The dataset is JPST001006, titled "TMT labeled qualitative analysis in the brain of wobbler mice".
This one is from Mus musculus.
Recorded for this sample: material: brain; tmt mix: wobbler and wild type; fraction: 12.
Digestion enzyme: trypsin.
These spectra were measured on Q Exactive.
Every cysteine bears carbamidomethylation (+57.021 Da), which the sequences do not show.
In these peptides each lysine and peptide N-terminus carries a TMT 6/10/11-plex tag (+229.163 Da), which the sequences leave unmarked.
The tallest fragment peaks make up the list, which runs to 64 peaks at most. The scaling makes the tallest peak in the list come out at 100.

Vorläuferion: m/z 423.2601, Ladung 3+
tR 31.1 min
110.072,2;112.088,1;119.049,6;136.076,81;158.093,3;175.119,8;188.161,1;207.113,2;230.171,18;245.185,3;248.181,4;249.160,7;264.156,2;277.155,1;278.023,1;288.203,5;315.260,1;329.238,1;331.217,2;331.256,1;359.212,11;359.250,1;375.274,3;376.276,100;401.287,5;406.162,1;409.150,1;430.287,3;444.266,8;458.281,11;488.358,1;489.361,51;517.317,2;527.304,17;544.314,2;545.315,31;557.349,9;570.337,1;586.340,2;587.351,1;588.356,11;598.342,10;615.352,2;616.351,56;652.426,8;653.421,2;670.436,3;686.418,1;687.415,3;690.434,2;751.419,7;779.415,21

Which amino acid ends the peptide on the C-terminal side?
Lysine [K].

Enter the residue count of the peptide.
7 residues in total.

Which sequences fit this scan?
EVSAYIK (98%)

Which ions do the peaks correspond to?
136.076  immonium Y
230.171  tag ion
245.185  y2^2
249.160  int YI-28
277.155  int YI
331.217  a1
359.212  b1
359.250  y1-17
376.276  y1
430.287  a2
458.281  b2
489.361  y2
517.317  a3
527.304  b3-18
545.315  b3
588.356  a4
598.342  b4-18
616.351  b4
652.426  y3
751.419  a5
779.415  b5

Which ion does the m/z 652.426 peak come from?
Ion: y3. m/z: 652.426. Corresponds to the last 3 residues (YIK), charge 1+.

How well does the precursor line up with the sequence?
Calculated m/z 423.2603 implies an error of -0.4 ppm.

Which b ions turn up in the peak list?
b1, b2, b3, b4 and b5.